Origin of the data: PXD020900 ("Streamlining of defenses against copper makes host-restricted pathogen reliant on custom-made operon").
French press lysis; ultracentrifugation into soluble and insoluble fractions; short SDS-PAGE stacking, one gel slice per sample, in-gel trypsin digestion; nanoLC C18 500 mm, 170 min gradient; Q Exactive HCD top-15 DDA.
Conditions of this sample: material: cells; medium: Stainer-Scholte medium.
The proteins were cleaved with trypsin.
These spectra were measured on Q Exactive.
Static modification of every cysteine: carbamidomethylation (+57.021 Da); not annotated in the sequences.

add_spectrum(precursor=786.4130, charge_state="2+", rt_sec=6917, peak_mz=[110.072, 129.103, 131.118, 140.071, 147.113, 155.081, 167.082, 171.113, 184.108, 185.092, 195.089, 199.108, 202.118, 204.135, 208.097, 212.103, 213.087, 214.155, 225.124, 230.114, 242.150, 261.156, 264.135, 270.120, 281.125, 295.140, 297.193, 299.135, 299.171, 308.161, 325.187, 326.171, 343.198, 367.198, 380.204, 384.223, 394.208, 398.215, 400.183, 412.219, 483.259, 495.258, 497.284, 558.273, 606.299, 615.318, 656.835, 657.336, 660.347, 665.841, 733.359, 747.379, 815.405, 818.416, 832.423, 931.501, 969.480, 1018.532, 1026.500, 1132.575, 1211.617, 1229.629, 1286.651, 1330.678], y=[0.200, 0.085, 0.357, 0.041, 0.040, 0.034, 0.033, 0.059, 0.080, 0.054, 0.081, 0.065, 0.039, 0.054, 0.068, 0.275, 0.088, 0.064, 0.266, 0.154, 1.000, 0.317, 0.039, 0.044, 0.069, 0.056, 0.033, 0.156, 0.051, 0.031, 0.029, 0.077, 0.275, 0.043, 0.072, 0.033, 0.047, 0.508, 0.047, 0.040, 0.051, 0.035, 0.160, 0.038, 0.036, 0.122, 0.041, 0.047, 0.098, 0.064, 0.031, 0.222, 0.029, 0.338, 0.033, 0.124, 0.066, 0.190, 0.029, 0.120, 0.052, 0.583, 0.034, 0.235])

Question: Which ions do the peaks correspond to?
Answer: 147.113 is y1 +K, 204.135 is y2 +G, 261.156 is y3 +G, 398.215 is y4 +H, 497.284 is y5 +V, 660.347 is y6 +Y, 747.379 is y7 +S, 818.416 is y8 +A, 931.501 is y9 +L, 1018.532 is y10 +S, 1132.575 is y11 +N, 1229.629 is y12 +P, 615.318 is y12^2, 1330.678 is y13 +T, 665.841 is y13^2, 242.150 is b2 +IQ, 343.198 is b3 +T, 129.103 is y1-H2O, 380.204 is y4-H2O, 558.273 is y11-NH3^2, 1211.617 is y12-H2O, 656.835 is y13-H2O^2, 225.124 is b2-NH3, 325.187 is b3-H2O, 326.171 is b3-NH3, 214.155 is a2, 171.113 is internal-TP-CO, 184.108 is internal-PN-CO, 195.089 is internal-HG, 199.108 is internal-TP, 202.118 is internal-QT-CO, 212.103 is internal-PN, 230.114 is internal-QT, 281.125 is internal-PNS-H2O, 299.135 is internal-PNS, 400.183 is internal-TPNS, 412.219 is internal-PNSL, 483.259 is internal-PNSLA, 110.072 is imm. H, 657.336 is y13-H2O^2 M+1

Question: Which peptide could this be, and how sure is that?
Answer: IQTPNSLASYVHGGK, 99%

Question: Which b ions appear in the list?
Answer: b2 and b3.